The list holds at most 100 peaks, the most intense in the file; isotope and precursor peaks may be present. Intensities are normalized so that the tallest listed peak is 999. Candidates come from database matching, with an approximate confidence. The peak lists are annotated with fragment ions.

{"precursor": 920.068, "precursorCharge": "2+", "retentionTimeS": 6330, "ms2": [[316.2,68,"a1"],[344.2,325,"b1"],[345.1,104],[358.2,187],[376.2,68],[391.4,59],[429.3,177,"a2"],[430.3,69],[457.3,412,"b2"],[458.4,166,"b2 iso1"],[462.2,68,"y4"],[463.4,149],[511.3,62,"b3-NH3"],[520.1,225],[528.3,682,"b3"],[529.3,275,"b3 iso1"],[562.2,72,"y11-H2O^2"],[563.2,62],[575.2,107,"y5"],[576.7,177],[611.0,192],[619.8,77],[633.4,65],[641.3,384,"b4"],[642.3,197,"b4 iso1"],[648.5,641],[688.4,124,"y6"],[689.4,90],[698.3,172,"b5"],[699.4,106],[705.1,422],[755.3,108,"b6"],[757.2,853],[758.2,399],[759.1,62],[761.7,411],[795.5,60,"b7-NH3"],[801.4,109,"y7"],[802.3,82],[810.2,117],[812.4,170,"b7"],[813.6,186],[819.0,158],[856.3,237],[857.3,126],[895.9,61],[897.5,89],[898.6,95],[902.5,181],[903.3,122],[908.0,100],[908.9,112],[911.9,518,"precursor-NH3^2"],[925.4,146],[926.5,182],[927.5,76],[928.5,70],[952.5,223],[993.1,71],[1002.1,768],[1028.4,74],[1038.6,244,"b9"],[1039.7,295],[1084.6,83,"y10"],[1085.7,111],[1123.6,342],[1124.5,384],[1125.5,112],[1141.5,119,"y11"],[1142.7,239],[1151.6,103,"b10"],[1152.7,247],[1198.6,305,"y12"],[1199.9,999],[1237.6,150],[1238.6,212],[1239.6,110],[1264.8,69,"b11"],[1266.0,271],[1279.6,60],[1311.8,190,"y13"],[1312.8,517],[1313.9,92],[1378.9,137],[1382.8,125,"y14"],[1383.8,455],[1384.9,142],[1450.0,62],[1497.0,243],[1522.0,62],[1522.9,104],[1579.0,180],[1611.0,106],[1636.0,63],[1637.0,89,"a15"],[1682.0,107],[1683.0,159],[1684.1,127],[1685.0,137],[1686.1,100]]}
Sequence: [+229.1629]-NLALGGGLLLLLAESR - confident
Intensity explained: 28%
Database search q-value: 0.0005
Organism: Homo sapiens

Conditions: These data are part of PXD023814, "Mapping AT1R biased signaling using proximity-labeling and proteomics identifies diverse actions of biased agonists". The sample originates from Homo sapiens. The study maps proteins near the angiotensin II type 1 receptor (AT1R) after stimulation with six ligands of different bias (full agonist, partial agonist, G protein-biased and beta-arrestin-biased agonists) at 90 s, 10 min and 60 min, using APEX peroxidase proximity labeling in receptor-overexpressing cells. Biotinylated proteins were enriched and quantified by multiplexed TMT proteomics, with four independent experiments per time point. Sample details: material: cells (streptavidin-enriched proximity-labeled proteins); genotype: doxycycline-inducible AT1R-APEX overexpression; extract: biotin-streptavidin enrichment; method: TMT multiplexed labeling, Orbitrap. enzyme=trypsin. MS/MS fragmentation: CID. Fragment m/z values are accurate only to about 0.5.